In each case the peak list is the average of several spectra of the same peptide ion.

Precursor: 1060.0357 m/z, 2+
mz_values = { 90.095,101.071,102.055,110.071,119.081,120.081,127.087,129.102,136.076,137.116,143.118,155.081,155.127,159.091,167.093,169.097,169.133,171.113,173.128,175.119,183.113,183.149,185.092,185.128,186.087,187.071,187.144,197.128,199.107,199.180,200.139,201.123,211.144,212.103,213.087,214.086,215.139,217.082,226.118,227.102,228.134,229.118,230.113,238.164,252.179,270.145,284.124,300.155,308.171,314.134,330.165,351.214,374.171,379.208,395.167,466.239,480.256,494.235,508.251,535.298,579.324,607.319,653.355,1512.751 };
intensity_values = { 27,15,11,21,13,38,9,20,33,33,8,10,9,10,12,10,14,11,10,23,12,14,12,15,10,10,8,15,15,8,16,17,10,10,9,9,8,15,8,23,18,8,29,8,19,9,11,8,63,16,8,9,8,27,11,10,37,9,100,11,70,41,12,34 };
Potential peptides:
* IH[Carbamidomethyl]AEVPLSEMFGYATQLR - medium
* [Carbamidomethyl]-IHAEVPLSEMFGYATQLR - very low
From protein: Elongation factor G (fusA, P0A6M8); Position in protein: 654-671; Protein's organism: Escherichia coli
Matched peaks (first sequence): y(1) 175.119, y(13) 1512.751, b(2) 308.171, b(3) 379.208, b(4) 508.251, b(5) 607.319, a(3) 351.214, a(4) 480.256, a(5) 579.324, int(AEV) 300.155, int(LSE) 330.165, int(H[Carbamidomethyl]AE) 395.167, int(H[Carbamidomethyl]AEV) 494.235, imm(Q) 101.071, imm(E) 102.055, imm(H) 110.071, imm(F) 120.081, imm(Y) 136.076

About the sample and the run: Species: Escherichia coli. How were the ions fragmented? By HCD.